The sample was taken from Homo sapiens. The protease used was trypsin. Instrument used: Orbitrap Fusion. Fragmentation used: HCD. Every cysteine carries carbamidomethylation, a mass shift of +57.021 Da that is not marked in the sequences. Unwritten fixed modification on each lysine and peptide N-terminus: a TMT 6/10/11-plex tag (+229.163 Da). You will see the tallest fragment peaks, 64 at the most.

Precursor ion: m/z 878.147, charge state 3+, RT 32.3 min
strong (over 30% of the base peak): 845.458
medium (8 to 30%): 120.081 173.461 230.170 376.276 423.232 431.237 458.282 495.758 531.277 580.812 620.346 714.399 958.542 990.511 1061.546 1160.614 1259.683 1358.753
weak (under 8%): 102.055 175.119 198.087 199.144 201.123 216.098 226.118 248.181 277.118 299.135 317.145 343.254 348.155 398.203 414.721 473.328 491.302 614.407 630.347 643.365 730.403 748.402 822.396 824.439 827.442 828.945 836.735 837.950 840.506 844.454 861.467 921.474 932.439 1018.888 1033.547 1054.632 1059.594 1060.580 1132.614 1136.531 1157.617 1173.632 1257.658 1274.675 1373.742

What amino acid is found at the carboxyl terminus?
Lysine, written K.

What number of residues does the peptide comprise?
It has 20 residues.

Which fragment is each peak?
376.276: y1 +K
491.302: y2 +D
620.346: y3 +E
748.402: y4 +Q
845.458: y5 +P
423.232: y5++
958.542: y6 +I
1059.594: y7 +T
1173.632: y8 +N
1274.675: y9 +T
1373.742: y10 +V
343.254: b1 +I
458.282: b2 +N[+0.9840]
643.365: b4 +NA
714.399: b5 +A
861.467: b6 +F
990.511: b7 +E
1061.546: b8 +A
1160.614: b9 +V
1259.683: b10 +V
1358.753: b11 +V
827.442: y5-H2O
414.721: y5-NH3++
1257.658: y9-NH3
1033.547: a8
1132.614: a9
198.087: int TN-H2O
199.144: int VV
201.123: int VT
216.098: int TN
226.118: int PQ
277.118: int FE
299.135: int TNT-H2O
317.145: int TNT
348.155: int AFE
102.055: imm(E)
120.081: imm(F)
230.170: whole tag

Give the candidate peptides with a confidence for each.
IN[+0.9840]NAAFEAVVVTNTIPQEDK
Confidence: 95%
Next best: -

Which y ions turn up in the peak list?
y1, y2, y3, y4, y5, y6, y7, y8, y9 and y10.

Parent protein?
Ribose-phosphate pyrophosphokinase 2 (PRPS2, P11908), residues 261 to 280.

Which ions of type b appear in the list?
b1, b2, b4, b5, b6, b7, b8, b9, b10 and b11.